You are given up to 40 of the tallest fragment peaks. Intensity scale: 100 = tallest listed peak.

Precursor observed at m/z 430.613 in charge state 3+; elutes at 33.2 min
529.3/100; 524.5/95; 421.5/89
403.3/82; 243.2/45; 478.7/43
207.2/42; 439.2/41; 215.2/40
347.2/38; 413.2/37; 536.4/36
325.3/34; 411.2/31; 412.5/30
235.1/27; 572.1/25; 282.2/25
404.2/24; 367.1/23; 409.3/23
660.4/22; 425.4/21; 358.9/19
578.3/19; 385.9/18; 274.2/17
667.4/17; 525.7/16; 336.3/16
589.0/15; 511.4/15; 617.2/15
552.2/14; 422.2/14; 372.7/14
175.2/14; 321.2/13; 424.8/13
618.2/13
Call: no confident match
Precursor neutral mass: 1288.817 Da

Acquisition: In terms of species, the sample is from Mus musculus. Recorded for this sample: treatment: pulsed SILAC heavy lysine diet. Peptides were produced with trypsin as the protease. The technique used to fragment the peptides was CID. Low-resolution MS/MS; allow 0.5 m/z on fragment masses.